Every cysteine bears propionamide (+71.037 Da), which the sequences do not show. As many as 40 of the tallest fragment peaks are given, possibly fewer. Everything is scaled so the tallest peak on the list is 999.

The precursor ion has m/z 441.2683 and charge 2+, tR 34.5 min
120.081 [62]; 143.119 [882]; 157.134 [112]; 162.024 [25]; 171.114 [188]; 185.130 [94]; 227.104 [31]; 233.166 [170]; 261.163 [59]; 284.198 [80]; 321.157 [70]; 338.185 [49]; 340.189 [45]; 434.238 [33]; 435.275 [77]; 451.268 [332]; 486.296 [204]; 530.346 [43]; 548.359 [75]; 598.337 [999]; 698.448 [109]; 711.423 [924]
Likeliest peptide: GIIFIRY, probability 95%
Formula: C44H68N10O9
Theoretical neutral mass: 880.5171 Da
Error: +5.6 ppm
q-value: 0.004
Explained peaks:
120.081 [62] imm. F; 143.119 [882] a2+; 157.134 [112] none; 162.024 [25] none; 171.114 [188] b2+; 185.130 [94] none; 227.104 [31] none; 233.166 [170] int IF-CO; 261.163 [59] int IF; 284.198 [80] b3+; 321.157 [70] y2-NH3+; 338.185 [49] y2+; 340.189 [45] none; 434.238 [33] y3-NH3+; 435.275 [77] none; 451.268 [332] y3+; 486.296 [204] none; 530.346 [43] int IFIR; 548.359 [75] none; 598.337 [999] y4+; 698.448 [109] none; 711.423 [924] y5+

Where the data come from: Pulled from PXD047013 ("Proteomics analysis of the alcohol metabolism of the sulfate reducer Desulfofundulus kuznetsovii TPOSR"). Source species: Desulfofundulus sp. TPOSR. Sample conditions: strain: TPOSR (DSM 110707); genome: GCF_011393055.1; material: cells; treatment: lactate (20 mM) as electron donor; time: mid-exponential phase. Cleaved with trypsin. Spectra from Orbitrap Exploris 480, fragmentation method HCD.